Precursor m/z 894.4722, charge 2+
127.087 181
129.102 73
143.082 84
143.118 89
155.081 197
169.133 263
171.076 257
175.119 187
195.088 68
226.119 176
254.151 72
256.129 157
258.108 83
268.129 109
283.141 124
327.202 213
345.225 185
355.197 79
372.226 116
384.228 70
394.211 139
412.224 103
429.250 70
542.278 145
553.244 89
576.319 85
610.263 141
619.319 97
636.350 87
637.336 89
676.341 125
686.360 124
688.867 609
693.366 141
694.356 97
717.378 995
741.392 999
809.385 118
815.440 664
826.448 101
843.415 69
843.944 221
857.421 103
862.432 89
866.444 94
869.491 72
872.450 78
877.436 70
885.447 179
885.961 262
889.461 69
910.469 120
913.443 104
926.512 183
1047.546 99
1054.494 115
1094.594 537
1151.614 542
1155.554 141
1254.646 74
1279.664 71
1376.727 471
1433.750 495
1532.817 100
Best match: TGPVGPQGPAGKP[Oxidation]GPEGLR [65%]
Explained peaks:
127.087 181 int. GP-28
129.102 73 n/a
143.082 84 int. P[Oxidation]G-28
143.118 89 n/a
155.081 197 int. GP
169.133 263 n/a
171.076 257 int. P[Oxidation]G
175.119 187 y1
195.088 68 n/a
226.119 176 int. PQ
254.151 72 int. GPV
256.129 157 b3
258.108 83 n/a
268.129 109 int. P[Oxidation]GP
283.141 124 int. GPQ
327.202 213 a4
345.225 185 y3
355.197 79 b4
372.226 116 n/a
384.228 70 n/a
394.211 139 b5-18
412.224 103 b5
429.250 70 n/a
542.278 145 n/a
553.244 89 n/a
576.319 85 y12(2+)
610.263 141 n/a
619.319 97 b7-18
636.350 87 n/a
637.336 89 b7
676.341 125 b8-18
686.360 124 n/a
688.867 609 y14(2+)
693.366 141 n/a
694.356 97 b8
717.378 995 y15(2+)
741.392 999 y7
809.385 118 n/a
815.440 664 y17(2+)
826.448 101 n/a
843.415 69 n/a
843.944 221 y18(2+)
857.421 103 n/a
862.432 89 b10
866.444 94 n/a
869.491 72 y8
872.450 78 n/a
877.436 70 n/a
885.447 179 n/a
885.961 262 p-17(2+)
889.461 69 n/a
910.469 120 n/a
913.443 104 n/a
926.512 183 y9
1047.546 99 b12
1054.494 115 n/a
1094.594 537 y11
1151.614 542 y12
1155.554 141 n/a
1254.646 74 n/a
1279.664 71 y13
1376.727 471 y14
1433.750 495 y15
1532.817 100 y16

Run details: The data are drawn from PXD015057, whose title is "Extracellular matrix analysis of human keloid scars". This sample is of Homo sapiens origin. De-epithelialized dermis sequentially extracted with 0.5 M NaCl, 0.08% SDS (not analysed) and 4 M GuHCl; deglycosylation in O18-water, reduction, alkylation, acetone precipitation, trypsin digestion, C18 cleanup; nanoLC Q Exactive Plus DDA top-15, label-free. Sample details: material: dermis (de-epithelialized skin); extract: 4 M guanidine hydrochloride (integral ECM fraction). Digestion: trypsin.